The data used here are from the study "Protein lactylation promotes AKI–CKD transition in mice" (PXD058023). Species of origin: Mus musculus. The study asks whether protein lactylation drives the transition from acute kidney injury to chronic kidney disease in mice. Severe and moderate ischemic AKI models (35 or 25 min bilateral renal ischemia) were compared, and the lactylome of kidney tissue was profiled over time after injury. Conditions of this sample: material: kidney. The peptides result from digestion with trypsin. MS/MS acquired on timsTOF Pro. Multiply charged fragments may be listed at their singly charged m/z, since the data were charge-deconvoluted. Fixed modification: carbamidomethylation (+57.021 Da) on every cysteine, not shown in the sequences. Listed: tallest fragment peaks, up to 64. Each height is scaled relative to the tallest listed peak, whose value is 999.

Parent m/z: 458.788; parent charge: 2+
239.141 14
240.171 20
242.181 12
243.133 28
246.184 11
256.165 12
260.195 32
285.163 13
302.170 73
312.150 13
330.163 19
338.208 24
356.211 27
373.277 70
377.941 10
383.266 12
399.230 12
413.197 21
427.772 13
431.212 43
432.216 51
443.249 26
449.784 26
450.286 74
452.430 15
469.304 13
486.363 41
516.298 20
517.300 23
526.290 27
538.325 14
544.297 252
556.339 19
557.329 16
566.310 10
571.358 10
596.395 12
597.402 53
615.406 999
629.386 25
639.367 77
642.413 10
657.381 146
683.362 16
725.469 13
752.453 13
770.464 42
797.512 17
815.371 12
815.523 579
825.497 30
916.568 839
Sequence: TK[Lactyl]EILLK
How sure: leaning
Measured neutral mass: 915.561 Da
Assignments:
243.133  EI internal
260.195  y2
302.170  b2
330.163  K[Lactyl]E internal
373.277  y3
413.197  b3-H2O
431.212  b3
443.249  K[Lactyl]EI internal
449.784  precursor-H2O^2
469.304  EILL internal
486.363  y4
516.298  a4
526.290  b4-H2O
544.297  b4
597.402  y5-H2O
615.406  y5
629.386  a5
639.367  b5-H2O
657.381  b5
752.453  b6-H2O
770.464  b6
797.512  y6-H2O
815.523  y6
916.568  precursor